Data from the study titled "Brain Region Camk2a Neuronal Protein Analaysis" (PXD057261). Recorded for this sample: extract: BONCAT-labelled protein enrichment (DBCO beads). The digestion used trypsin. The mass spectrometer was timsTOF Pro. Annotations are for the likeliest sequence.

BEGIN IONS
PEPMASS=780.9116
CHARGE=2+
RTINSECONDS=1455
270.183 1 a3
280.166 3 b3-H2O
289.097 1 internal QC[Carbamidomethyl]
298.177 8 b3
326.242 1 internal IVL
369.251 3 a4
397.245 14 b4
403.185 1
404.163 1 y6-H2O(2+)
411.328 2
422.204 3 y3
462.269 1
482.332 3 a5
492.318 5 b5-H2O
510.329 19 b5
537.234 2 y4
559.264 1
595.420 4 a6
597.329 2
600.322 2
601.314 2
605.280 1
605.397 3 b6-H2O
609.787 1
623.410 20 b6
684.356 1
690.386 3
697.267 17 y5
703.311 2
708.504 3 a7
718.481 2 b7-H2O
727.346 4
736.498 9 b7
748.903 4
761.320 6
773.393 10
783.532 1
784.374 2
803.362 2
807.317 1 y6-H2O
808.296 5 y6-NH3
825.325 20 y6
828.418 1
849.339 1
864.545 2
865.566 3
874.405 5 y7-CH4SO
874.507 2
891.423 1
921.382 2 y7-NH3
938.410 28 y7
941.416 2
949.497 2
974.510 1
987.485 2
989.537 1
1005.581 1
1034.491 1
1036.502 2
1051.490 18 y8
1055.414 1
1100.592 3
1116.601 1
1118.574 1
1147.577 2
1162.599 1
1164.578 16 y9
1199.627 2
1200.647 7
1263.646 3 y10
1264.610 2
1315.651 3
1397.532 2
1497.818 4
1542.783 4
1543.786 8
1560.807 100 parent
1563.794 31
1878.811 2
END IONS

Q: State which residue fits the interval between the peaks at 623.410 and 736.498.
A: The peaks are 113.088 apart, matching leucine or isoleucine (L/I) with residue mass 113.084.

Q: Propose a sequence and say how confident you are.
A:
1. PSIVLLLQC[Carbamidomethyl]DM[Oxidation]QK - firm, 99%

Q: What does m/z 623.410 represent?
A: Peak at m/z 623.410, assigned b6: the first 6 residues (PSIVLL), charge 1+.

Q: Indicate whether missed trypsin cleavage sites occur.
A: Zero.

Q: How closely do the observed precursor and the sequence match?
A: Since the calculated m/z is 780.9098, the error works out to +2.2 ppm.